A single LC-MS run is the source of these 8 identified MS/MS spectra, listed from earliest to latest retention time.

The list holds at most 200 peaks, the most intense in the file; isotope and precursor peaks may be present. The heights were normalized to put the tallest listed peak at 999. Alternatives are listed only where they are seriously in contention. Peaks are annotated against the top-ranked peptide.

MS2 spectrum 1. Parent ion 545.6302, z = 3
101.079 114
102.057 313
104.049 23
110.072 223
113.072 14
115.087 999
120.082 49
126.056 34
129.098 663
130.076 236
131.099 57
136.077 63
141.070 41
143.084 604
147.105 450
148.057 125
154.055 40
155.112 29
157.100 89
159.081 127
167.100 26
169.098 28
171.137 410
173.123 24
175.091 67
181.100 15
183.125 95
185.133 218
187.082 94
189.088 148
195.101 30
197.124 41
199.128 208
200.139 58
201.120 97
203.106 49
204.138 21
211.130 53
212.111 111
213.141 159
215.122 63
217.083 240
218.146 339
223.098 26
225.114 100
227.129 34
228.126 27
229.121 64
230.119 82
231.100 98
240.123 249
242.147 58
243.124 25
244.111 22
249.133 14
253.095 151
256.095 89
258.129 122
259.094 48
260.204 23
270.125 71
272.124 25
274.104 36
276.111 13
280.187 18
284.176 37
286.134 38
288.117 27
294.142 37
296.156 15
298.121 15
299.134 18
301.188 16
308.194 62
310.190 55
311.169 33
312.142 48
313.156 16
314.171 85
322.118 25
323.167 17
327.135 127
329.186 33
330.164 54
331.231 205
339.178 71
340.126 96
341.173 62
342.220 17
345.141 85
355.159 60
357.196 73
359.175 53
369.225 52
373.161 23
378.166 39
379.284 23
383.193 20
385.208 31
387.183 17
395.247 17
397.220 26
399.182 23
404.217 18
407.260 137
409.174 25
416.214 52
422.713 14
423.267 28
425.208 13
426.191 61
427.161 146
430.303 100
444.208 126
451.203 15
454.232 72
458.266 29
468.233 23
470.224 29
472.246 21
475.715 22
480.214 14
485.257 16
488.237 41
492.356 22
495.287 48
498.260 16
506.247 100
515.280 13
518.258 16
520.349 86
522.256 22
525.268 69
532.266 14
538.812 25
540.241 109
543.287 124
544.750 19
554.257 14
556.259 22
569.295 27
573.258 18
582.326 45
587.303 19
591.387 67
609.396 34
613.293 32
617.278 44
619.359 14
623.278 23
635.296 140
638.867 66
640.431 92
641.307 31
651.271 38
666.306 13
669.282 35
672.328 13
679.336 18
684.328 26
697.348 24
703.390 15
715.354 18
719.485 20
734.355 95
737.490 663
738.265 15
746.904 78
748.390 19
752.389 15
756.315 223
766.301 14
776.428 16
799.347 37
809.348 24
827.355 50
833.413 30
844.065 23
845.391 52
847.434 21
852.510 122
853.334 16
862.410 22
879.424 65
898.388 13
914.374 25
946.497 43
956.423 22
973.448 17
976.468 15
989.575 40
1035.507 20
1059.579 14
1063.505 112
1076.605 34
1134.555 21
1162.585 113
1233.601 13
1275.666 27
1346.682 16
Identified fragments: 218.146 y2 +AK, 331.231 y3 +L, 430.303 y4 +V, 640.431 y6 +PI, 737.490 y7 +P, 852.510 y8 +D, 989.575 y9 +H, 495.287 y9 2+, 1076.605 y10 +S, 538.812 y10 2+, 582.326 y11 2+ +S, 638.867 y12 2+ +L, 703.390 y13 2+ +E, 746.904 y14 2+ +S, 143.084 b2 +AA, 472.246 b5 +SEL, 898.388 b9, 200.139 y2-H2O, 201.120 y2-NH3, 1059.579 y10-NH3, 454.232 b5-H2O, 115.087 a2, 288.117 internal-ASE, 308.194 internal-PPI, 330.164 internal-SEL, 340.126 internal-SHD, 520.349 internal-PPIVL, 591.387 internal-PPIVLA, 110.072 Imm-H
Top candidate: AASELSSHDPPIVLAK 0.99
Likely also present: VVDASAVEQVEKTEE (3+), giving 314.171 b3, 385.208 b4, 506.247 y4, 734.355 y6, 862.410 y7

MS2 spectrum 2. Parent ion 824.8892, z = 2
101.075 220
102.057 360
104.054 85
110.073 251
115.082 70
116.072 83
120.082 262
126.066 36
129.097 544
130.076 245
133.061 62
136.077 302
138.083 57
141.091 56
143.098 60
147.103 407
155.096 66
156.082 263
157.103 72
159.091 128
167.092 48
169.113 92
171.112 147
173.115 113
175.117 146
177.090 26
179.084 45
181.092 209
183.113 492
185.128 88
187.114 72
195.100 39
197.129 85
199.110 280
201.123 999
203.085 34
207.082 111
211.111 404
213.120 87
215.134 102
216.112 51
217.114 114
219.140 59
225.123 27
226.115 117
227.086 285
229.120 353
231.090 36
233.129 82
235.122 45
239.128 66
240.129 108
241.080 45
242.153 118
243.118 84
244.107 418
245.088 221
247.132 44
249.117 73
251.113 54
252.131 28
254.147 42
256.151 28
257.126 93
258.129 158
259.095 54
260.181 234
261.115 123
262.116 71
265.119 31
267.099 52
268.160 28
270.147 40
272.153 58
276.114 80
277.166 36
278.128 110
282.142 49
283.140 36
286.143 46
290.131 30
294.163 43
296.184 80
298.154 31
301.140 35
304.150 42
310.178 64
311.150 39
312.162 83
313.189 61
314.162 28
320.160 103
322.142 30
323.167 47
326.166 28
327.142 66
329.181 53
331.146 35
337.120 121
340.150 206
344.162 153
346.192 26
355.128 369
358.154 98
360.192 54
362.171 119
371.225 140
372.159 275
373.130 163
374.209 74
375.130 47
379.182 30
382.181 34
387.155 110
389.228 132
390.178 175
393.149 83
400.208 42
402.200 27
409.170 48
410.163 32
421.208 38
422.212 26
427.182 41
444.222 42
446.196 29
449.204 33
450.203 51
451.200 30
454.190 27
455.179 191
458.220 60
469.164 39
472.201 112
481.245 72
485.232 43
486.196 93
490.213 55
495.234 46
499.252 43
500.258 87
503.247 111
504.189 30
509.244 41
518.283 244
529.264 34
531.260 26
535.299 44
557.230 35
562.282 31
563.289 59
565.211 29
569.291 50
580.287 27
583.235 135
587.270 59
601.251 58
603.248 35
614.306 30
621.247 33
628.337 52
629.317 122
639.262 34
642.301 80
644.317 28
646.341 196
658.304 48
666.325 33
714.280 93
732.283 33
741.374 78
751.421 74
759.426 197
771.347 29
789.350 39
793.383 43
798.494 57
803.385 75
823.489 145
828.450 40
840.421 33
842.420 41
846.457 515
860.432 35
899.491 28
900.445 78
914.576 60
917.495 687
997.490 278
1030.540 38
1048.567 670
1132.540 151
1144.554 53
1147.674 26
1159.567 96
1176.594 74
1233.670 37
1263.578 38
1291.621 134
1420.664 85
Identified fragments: 518.283 y4, 646.341 y5 +Q, 759.426 y6 +L, 846.457 y7 +S, 917.495 y8 +A, 1176.594 y10 +QM, 1291.621 y11 +D, 1420.664 y12 +E, 229.120 b2 +EV, 601.251 b5 +EDQ, 732.283 b6 +M, 371.225 y3-H2O, 628.337 y5-H2O, 629.317 y5-NH3, 828.450 y7-H2O, 899.491 y8-H2O, 1159.567 y10-NH3, 580.287 y10-NH3 2+, 340.150 b3-H2O, 455.179 b4-H2O, 583.235 b5-H2O, 714.280 b6-H2O, 102.057 a1, 201.123 a2, 329.181 internal-SLQ, 331.146 internal-QMA, 472.201 internal-VEDQ, 104.054 Imm-M
Top candidate: EVEDQMASLQEELK 0.99

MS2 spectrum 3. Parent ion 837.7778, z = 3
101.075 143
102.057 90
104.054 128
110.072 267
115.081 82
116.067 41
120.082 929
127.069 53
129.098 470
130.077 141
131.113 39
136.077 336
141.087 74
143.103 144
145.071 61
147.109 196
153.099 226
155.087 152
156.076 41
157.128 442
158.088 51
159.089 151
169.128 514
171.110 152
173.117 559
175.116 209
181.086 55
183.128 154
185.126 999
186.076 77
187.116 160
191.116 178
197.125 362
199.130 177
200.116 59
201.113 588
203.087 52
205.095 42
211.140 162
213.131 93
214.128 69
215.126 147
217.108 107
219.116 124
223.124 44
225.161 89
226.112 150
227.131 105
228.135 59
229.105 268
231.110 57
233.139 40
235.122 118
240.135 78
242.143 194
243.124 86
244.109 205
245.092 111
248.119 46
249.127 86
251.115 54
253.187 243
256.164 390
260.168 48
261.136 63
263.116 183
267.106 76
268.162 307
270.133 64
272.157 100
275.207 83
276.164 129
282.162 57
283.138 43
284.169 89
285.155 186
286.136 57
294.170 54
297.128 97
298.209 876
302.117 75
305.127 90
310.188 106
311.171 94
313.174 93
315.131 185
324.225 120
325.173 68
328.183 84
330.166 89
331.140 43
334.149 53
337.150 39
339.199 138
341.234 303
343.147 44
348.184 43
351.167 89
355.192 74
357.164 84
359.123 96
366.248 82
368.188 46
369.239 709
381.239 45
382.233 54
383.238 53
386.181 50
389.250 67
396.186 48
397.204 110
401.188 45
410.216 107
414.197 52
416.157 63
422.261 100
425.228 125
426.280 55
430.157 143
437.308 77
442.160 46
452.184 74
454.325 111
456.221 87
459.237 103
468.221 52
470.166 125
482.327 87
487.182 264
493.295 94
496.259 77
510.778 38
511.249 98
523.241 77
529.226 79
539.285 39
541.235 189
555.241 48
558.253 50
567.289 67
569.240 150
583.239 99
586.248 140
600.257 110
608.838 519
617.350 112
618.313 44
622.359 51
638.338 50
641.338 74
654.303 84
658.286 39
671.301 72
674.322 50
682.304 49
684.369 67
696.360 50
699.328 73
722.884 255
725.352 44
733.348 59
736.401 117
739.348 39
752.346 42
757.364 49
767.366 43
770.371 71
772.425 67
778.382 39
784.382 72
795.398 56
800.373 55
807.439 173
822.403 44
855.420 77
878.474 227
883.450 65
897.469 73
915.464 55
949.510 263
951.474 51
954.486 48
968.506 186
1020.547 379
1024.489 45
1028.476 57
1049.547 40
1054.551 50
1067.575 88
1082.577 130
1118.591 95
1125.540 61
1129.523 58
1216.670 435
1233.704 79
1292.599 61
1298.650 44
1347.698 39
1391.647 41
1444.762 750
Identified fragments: 275.207 y2 +KK, 622.359 y5 +EAF, 736.401 y6 +N, 807.439 y7 +A, 878.474 y8 +A, 949.510 y9 +A, 1020.547 y10 +A, 510.778 y10 2+, 1216.670 y12 +PV, 608.838 y12 2+, 1347.698 y13 +M, 1444.762 y14 +P, 722.884 y14 2+, 772.425 y15 2+ +V, 185.126 b2 +LA, 298.209 b3 +L, 897.469 b9, 968.506 b10 +A, 1067.575 b11 +V, 951.474 b10-NH3, 256.164 internal-ALA, 285.155 internal-NAV, 315.131 internal-ENA, 359.123 internal-DEN, 414.197 internal-ENAV, 430.157 internal-DENA, 496.259 internal-PMPVA, 104.054 Imm-M, 120.082 Imm-F
Top candidate: LALALGDENAVPMPVAAAANEAFKK 0.99

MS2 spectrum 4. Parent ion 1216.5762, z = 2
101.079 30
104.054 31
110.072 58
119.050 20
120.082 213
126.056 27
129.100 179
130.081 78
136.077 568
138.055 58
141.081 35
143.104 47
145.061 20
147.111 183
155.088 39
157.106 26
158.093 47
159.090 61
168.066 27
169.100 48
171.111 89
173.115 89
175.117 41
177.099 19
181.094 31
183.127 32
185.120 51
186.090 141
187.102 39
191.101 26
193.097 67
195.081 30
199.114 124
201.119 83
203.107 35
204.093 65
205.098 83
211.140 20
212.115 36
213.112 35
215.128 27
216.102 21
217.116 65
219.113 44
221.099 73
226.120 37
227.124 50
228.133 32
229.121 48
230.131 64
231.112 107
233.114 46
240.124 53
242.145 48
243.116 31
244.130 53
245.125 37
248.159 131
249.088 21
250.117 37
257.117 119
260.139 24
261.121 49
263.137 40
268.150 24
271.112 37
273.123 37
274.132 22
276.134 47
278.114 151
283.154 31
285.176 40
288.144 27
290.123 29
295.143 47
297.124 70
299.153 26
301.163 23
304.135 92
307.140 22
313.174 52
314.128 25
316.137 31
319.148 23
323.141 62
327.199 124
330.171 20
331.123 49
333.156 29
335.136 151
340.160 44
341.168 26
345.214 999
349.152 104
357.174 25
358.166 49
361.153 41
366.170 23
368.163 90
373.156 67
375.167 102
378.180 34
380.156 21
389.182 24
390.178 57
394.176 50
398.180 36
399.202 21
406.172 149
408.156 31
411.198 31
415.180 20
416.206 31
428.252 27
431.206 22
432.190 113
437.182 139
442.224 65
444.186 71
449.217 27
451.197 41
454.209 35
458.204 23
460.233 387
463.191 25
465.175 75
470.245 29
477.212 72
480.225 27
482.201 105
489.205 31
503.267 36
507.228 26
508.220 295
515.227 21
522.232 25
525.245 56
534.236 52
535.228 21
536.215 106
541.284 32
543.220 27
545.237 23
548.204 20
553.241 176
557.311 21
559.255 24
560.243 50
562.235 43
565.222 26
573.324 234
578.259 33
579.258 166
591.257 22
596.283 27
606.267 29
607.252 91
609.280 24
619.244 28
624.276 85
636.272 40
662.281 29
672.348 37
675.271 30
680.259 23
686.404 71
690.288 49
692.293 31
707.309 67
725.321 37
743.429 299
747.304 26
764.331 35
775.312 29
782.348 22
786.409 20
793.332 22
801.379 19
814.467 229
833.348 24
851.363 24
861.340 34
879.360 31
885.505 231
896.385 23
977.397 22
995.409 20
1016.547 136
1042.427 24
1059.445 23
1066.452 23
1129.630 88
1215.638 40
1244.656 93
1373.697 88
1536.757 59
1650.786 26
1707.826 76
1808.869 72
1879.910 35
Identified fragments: 147.111 y1 +K, 248.159 y2 +T, 345.214 y3 +P, 460.233 y4 +D, 573.324 y5 +I, 686.404 y6 +I, 743.429 y7 +G, 814.467 y8 +A, 885.505 y9 +A, 1016.547 y10 +M, 1129.630 y11 +L, 1244.656 y12 +D, 1373.697 y13 +E, 1536.757 y14 +Y, 1650.786 y15 +N, 1707.826 y16 +G, 1808.869 y17 +T, 1879.910 y18 +A, 205.098 b2 +FG, 368.163 b3 +Y, 482.201 b4 +N, 553.241 b5 +A, 624.276 b6 +A, 725.321 b7 +T, 782.348 b8 +G, 896.385 b9 +N, 1059.445 b10 +Y, 327.199 y3-H2O, 442.224 y4-H2O, 465.175 b4-NH3, 535.228 b5-H2O, 536.215 b5-NH3, 606.267 b6-H2O, 607.252 b6-NH3, 707.309 b7-H2O, 764.331 b8-H2O, 879.360 b9-NH3, 1042.427 b10-NH3, 177.099 a2, 340.160 a3, 454.209 a4, 525.245 a5, 596.283 a6, 171.111 internal-GI, 226.120 internal-AAT-H2O, 244.130 internal-AAT, 250.117 internal-YN-CO, 278.114 internal-YN, 335.136 internal-GYN, 349.152 internal-YNA, 406.172 internal-GYNA, 489.205 internal-EDLM, 104.054 Imm-M, 120.082 Imm-F, 136.077 Imm-Y
Top candidate: FGYNAATGNYEDLMAAGIIDPTK 0.99

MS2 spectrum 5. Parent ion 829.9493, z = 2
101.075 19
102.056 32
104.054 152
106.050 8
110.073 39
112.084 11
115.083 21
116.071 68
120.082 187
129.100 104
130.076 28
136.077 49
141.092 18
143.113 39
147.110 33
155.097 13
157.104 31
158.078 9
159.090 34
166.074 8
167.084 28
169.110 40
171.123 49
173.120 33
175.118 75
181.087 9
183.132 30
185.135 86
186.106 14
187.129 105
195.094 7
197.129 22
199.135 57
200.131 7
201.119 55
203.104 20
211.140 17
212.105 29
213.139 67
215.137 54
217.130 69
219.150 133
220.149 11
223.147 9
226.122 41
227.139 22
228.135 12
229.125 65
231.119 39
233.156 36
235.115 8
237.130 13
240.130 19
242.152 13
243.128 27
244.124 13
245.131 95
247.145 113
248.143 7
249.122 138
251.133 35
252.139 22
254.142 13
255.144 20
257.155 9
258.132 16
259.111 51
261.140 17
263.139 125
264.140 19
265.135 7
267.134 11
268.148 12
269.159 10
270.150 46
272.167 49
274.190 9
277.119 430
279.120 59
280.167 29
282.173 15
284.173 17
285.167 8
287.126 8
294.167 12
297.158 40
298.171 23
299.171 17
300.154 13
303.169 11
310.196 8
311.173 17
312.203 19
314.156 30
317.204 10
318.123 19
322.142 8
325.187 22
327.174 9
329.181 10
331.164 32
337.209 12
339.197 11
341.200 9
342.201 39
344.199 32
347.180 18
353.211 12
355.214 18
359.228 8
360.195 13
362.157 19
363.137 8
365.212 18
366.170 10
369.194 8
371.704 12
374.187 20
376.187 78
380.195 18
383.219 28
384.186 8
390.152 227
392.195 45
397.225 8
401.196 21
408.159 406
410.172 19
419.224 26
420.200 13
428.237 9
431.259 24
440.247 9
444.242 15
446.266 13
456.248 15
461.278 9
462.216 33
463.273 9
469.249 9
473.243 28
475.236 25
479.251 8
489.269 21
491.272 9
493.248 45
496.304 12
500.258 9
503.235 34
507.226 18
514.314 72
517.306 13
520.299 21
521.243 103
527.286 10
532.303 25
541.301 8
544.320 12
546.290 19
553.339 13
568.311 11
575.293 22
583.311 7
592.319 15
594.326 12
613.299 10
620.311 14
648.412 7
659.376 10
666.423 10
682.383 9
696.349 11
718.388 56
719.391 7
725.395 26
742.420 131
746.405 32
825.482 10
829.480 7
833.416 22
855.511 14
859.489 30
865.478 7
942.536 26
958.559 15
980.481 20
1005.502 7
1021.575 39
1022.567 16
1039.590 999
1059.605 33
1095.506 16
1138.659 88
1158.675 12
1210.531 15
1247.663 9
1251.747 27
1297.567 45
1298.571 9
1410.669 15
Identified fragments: 175.118 y1 +R, 517.306 y5, 742.420 y7 +PQ, 855.511 y8 +L, 942.536 y9 +S, 1039.590 y10 +P, 520.299 y10 2+, 1138.659 y11 +V, 1251.747 y12 +L, 277.119 b2 +EF, 408.159 b3 +M, 521.243 b4 +L, 620.311 b5 +V, 725.395 y7-NH3, 1021.575 y10-H2O, 259.111 b2-H2O, 390.152 b3-H2O, 503.235 b4-H2O, 102.056 a1, 249.122 a2, 493.248 a4, 592.319 a5, 197.129 internal-VP, 245.131 internal-ML, 297.158 internal-PQA, 344.199 internal-MLV, 384.186 internal-PQAS, 491.272 internal-FMLV, 568.311 internal-PQASLA, 594.326 internal-PSLPQA, 104.054 Imm-M, 120.082 Imm-F
Top candidate: EFMLVPSLPQASLAR 0.99

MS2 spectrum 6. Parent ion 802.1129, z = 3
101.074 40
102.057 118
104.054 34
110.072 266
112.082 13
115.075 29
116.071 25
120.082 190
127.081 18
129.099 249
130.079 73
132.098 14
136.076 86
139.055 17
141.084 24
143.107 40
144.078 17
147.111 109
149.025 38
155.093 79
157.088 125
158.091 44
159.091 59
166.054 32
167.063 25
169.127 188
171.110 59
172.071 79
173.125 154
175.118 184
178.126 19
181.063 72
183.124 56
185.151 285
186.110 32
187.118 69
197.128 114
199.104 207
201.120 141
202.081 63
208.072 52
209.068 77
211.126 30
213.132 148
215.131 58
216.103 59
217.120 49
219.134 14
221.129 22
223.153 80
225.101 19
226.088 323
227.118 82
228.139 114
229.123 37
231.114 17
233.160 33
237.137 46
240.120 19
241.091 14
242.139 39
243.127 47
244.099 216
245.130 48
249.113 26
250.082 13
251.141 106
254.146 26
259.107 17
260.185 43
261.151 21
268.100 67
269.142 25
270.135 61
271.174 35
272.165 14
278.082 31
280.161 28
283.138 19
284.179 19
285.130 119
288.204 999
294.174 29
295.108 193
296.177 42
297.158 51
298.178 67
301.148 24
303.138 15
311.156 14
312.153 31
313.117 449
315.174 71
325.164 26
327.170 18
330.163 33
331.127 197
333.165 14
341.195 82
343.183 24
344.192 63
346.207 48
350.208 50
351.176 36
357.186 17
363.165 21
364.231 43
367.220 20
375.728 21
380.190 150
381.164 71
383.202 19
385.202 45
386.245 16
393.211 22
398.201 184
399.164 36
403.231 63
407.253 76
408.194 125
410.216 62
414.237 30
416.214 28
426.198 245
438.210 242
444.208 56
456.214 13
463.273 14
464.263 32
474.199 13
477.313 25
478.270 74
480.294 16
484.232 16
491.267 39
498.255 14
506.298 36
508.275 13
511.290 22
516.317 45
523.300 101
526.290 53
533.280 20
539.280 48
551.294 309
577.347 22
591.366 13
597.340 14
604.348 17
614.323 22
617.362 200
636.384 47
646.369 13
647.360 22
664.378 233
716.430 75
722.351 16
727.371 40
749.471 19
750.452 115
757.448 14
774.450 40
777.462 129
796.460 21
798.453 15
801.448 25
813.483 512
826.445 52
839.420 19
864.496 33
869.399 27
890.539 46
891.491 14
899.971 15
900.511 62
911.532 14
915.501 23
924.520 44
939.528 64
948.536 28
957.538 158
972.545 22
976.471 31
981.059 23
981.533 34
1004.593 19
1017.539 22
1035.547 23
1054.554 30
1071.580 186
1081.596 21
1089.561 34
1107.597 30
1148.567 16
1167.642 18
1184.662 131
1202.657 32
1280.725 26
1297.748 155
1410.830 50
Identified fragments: 175.118 y1 +R, 288.204 y2 +I, 403.231 y3 +D, 516.317 y4 +L, 617.362 y5 +T, 716.430 y6 +V, 813.483 y7 +P, 900.511 y8 +S, 957.538 y9 +G, 1071.580 y10 +N, 1184.662 y11 +L, 1297.748 y12 +L, 1410.830 y13 +I, 774.450 y14 2+ +H, 924.520 y17 2+ +SNV, 981.059 y18 2+ +I, 331.127 b3 +ENS, 444.208 b4 +L, 271.174 y2-NH3, 350.208 y6-NH3 2+, 796.460 y7-NH3, 939.528 y9-H2O, 1054.554 y10-NH3, 1167.642 y11-NH3, 1280.725 y12-NH3, 972.545 y18-NH3 2+, 313.117 b3-H2O, 426.198 b4-H2O, 539.280 b5-H2O, 839.420 b8-H2O, 1089.561 b10-H2O, 1202.657 b11-H2O, 102.057 a1, 416.214 a4, 298.178 internal-PVT, 312.153 internal-TLD-H2O, 330.163 internal-TLD, 351.176 internal-NVH, 414.237 internal-ISNV, 438.210 internal-SNVH, 464.263 internal-NVHI, 526.290 internal-PVTLD, 110.072 Imm-H
Top candidate: ENSLISNVHILLNGSPVTLDIR 0.99

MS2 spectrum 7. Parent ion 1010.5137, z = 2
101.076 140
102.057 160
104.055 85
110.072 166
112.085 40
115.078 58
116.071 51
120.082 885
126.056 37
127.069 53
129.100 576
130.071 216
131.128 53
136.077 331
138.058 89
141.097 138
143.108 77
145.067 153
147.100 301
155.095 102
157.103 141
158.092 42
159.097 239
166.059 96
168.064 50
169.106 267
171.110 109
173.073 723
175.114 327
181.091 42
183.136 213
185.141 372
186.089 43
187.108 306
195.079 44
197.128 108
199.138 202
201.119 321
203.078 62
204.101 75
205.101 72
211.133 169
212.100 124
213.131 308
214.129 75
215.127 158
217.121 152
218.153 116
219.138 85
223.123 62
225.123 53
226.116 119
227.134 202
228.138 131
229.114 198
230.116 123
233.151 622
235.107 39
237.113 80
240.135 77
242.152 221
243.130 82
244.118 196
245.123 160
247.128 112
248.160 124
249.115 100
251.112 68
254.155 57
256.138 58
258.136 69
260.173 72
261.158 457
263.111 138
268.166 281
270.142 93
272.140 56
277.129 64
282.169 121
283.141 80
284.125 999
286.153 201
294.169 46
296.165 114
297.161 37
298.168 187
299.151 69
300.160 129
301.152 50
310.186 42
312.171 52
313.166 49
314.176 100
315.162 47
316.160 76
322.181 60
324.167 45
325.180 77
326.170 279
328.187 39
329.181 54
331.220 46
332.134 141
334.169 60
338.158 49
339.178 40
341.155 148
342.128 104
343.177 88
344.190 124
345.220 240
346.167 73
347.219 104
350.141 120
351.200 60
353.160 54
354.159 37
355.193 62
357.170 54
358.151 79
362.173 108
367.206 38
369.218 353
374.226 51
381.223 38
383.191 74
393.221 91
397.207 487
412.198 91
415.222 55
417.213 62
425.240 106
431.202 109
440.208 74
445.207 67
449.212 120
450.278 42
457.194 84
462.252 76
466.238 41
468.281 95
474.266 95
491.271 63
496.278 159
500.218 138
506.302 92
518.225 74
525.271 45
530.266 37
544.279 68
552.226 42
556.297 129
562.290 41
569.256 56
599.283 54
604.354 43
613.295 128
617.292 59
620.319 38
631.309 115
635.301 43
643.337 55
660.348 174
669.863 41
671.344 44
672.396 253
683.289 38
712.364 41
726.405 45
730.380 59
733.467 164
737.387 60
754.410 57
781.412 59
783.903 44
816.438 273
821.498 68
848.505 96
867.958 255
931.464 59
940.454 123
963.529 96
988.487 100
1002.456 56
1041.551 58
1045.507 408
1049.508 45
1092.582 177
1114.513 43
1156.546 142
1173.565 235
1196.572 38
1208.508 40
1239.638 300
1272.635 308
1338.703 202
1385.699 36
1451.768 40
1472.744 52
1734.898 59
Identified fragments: 474.266 y4, 660.348 y5 +W, 816.438 y7 +GV, 931.464 y8 +D, 988.487 y9 +G, 1045.507 y10 +G, 1173.565 y11 +Q, 1272.635 y12 +V, 1472.744 y14 +SI, 187.108 b2 +VS, 635.301 b6, 158.092 y1-NH3, 1156.546 y11-NH3, 268.166 b3-H2O, 530.266 b5-H2O, 617.292 b6-H2O, 730.380 b7-H2O, 102.057 Imm-E, 112.085 Imm-R-NH3, 120.082 Imm-F
Top candidate: VSVFDSIVQGGDGVWEGLR 0.99

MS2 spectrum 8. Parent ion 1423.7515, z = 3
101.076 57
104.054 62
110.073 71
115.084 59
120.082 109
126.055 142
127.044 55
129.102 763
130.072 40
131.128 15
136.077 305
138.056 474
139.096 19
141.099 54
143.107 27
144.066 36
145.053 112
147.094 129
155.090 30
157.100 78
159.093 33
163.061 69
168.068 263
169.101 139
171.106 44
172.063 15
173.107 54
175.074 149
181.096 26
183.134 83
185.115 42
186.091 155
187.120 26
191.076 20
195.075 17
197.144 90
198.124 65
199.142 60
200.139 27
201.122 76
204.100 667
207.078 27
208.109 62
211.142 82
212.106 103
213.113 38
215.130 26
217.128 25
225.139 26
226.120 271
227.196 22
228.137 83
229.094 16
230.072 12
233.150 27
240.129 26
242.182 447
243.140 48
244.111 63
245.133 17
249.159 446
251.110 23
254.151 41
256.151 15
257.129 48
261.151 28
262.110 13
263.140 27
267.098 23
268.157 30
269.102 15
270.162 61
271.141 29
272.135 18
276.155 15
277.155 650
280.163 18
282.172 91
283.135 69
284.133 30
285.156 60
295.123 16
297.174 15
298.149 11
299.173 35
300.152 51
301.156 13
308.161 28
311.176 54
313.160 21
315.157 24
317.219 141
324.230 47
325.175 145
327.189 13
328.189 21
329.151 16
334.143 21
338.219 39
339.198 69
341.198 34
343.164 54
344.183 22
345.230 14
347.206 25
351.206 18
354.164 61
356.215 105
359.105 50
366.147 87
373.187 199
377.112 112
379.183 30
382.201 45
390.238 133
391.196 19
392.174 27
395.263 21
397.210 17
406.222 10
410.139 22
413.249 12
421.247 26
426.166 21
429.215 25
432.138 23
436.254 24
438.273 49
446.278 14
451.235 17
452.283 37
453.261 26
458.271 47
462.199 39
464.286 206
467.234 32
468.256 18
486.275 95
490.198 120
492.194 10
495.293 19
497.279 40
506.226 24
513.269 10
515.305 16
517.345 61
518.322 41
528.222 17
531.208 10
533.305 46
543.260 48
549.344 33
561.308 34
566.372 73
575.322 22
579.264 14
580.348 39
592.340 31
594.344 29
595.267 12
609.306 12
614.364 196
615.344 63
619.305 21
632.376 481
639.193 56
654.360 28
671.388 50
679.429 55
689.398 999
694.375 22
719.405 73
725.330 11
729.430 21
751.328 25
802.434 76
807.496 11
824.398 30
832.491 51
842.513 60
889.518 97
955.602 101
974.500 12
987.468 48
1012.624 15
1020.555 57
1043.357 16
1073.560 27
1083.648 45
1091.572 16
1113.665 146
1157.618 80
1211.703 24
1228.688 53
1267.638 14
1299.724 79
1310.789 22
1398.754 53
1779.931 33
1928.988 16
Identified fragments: 317.219 y3 +LGK, 464.286 y4 +F, 592.340 y5 +Q, 689.398 y6 +P, 889.518 y8 +SI, 1020.555 y9 +M, 1157.618 y10 +H, 1398.754 y12 +LQ, 277.155 b2 +YI, 390.238 b3 +I, 632.376 b5 +KN, 729.430 b6 +P, 842.513 b7 +L, 955.602 b8 +L, 1012.624 b9 +G, 1083.648 b10 +A, 1211.703 b12 +GA, 1310.789 b13 +V, 129.102 y1-H2O, 446.278 y4-H2O, 575.322 y5-NH3, 436.254 y8-H2O 2+, 614.364 b5-H2O, 615.344 b5-NH3, 356.215 b6-H2O 2+, 413.249 b7-NH3 2+, 249.159 a2, 285.156 internal-NIG, 299.173 internal-LGAG, 324.230 internal-PLL, 343.164 internal-LDN, 373.187 internal-PQF, 391.196 internal-GAVY, 429.215 internal-MSIP, 432.138 internal-C(mmts)PNA, 438.273 internal-NPLL, 452.283 internal-PLLGA, 486.275 internal-IPQF, 495.293 internal-PNAVL, 506.226 internal-YLDN, 104.054 Imm-M, 110.073 Imm-H, 120.082 Imm-F, 136.077 Imm-Y
Top candidate: YIIKNPLLGAGAVYLDNIGNLQC(mmts)PNAVLQHMSIPQFLGK 0.90

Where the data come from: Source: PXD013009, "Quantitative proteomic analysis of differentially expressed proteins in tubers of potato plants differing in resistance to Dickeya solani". The sample was obtained from Solanum tuberosum. The sample: material: tuber tissue. Protease: trypsin. Instrument of acquisition: Q Exactive.